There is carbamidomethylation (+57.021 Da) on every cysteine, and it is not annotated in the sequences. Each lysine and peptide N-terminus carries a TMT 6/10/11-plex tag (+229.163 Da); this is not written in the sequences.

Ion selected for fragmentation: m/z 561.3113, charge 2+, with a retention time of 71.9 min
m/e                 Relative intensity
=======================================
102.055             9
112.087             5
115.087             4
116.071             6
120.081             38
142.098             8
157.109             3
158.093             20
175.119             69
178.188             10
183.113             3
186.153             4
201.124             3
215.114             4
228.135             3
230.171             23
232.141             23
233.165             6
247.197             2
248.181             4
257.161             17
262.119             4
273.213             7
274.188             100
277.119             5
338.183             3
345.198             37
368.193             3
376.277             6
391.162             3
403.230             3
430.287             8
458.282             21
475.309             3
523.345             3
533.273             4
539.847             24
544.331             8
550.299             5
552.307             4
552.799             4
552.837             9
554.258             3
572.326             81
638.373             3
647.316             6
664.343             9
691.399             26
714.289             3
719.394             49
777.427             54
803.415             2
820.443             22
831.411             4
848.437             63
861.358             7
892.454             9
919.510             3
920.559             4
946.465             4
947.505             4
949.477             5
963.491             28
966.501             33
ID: DLNFEVR
Conf.: almost certain, 99%
Modified residues: only the fixed ones
Formula: C47[13C]4H81N12[15N]O15
Explained intensity: 75%
Bond coverage: 6 of 6
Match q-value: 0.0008
Protein match: ATP-binding cassette sub-family D member 3 (ABCD3, P28288)
Neutral mass: 1120.608 Da
Residues the ladder does not order: none
Peak labels:
y2	274.188
b3	572.326
y1	175.119
b5	848.437
y6	777.427
b4	719.394
imm. F	120.081
b1	345.198
a4	691.399
tag ion	230.171
a5	820.443
b2	458.282
y1-NH3	158.093
y2-NH3	257.161
imm. E	102.055
y5	664.343
a3	544.331
a2	430.287
y5-NH3	647.316
y4	550.299
internal FE	277.119
imm. R-NH3	112.087
b6	947.505
internal NF	262.119
prec-H2O++	552.307
b5-NH3	831.411
y4-NH3	533.273
prec-NH3++	552.799
internal NFE	391.162
y3	403.230
internal LN	228.135
y1-H2O	157.109
a6	919.510

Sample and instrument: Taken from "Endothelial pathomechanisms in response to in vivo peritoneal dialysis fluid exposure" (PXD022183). Source species: Homo sapiens. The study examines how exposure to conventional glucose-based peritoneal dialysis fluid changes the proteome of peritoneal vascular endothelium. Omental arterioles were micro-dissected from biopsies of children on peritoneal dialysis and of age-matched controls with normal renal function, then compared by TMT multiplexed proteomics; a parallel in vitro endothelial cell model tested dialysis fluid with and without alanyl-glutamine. Proteolysis was carried out with trypsin. The instrument in this experiment was Q Exactive; ions were fragmented by HCD.